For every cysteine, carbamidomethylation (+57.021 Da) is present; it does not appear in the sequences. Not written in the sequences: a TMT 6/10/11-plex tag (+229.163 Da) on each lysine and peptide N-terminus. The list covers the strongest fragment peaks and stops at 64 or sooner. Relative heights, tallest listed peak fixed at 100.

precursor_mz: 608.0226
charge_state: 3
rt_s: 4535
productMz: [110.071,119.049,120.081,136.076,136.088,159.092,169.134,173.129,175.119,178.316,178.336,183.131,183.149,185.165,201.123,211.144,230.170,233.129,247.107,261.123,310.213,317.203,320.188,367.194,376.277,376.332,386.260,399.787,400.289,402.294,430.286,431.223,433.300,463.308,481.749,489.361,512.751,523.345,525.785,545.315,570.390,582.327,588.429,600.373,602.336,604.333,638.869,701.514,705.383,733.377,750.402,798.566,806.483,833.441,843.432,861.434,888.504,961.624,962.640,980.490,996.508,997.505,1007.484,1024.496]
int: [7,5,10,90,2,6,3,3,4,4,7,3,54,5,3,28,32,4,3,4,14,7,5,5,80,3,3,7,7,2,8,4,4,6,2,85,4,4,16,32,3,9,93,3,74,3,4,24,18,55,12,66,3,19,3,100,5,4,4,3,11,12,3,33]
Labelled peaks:
376.277 → y1
489.361 → y2
588.429 → y3
701.514 → y4
798.566 → y5
399.787 → y5^2+
961.624 → y6
317.203 → b1
430.286 → b2
545.315 → b3
602.336 → b4
733.377 → b5
861.434 → b6
1024.496 → b7
843.432 → b6-H2O
402.294 → a2
705.383 → a5
833.441 → a6
996.508 → a7
183.149 → internal-PI-CO
211.144 → internal-PI
233.129 → internal-YP-CO
261.123 → internal-YP
310.213 → internal-PIV
136.076 → Y immonium
230.170 → cleaved tag
997.505 → a7 iso1
Candidate: SIDGMQYPIVIK
Confidence: very strong, 99%
PTMs: only the fixed ones
Explained intensity: 84%
Cleavages seen: 11 of 11
From protein: L-2-hydroxyglutarate dehydrogenase, mitochondrial (L2HGDH, Q9H9P8)
Residues: 232-243
Protein's organism: Homo sapiens
Measured neutral mass: 1821.046 Da
Order taken from the database: none

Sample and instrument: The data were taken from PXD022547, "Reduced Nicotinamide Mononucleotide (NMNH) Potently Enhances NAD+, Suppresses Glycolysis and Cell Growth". The sample comes from Homo sapiens. Sample conditions: material: cultured cells. The proteins were cleaved with trypsin. Fragmentation was carried out by HCD, with Orbitrap Fusion Lumos as the instrument.